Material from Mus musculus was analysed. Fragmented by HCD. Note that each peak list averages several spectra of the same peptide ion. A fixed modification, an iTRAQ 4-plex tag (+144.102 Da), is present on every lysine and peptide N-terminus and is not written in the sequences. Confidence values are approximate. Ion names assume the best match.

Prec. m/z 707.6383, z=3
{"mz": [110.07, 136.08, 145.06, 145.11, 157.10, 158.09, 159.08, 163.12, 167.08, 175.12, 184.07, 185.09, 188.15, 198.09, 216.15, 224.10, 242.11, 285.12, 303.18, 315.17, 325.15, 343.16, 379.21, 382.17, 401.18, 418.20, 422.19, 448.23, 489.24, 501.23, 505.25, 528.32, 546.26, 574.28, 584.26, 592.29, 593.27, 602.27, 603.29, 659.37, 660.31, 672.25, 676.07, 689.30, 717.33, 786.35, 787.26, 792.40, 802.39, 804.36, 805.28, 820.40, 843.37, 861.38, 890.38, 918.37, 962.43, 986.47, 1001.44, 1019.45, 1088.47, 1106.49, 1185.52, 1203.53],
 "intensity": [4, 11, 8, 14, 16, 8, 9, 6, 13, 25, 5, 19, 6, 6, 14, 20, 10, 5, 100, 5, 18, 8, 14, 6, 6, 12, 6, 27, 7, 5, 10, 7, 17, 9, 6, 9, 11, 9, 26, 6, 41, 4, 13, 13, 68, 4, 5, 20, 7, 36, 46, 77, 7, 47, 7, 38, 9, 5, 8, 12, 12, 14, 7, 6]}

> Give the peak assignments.
175.12 (y1 +R) | 303.18 (y3 +GA) | 418.20 (y4 +D) | 489.24 (y5 +A) | 546.26 (y6 +G) | 603.29 (y7 +G) | 660.31 (y8 +G) | 717.33 (y9 +G) | 804.36 (y10 +S) | 861.38 (y11 +G) | 962.43 (y12 +T) | 1019.45 (y13 +G) | 1106.49 (y14 +S) | 1203.53 (y15 +P) | 602.27 (y15^2+) | 216.15 (b1 +A) | 379.21 (b2 +Y) | 918.37 (b7) | 158.09 (y1-17) | 401.18 (y4-17) | 786.35 (y10-18) | 843.37 (y11-18) | 422.19 (y11-18^2+) | 1001.44 (y13-18) | 501.23 (y13-18^2+) | 1088.47 (y14-18) | 1185.52 (y15-18) | 593.27 (y15-18^2+) | 448.23 (b3-98) | 505.25 (b4-98) | 592.29 (b5-98) | 672.25 (b5-18) | 820.40 (b7-98) | 188.15 (a1) | 890.38 (a7) | 145.06 (internal GS) | 157.10 (internal PS-28) | 159.08 (internal GT) | 167.08 (internal PS-18) | 185.09 (internal PS) | 224.10 (internal PSG-18) | 242.11 (internal PSG) | 343.16 (internal PSGT) | 136.08 (Y immonium) | 145.11 (tag ion)

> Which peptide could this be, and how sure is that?
AYS[Phospho]GSDLPSGTGSGGGGADGAR
Match confidence: 95%
Alternative assignments: -

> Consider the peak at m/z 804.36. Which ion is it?
The annotation at m/z 804.36 is y10, which stands for the last 10 residues (SGGGGADGAR), charge 1+.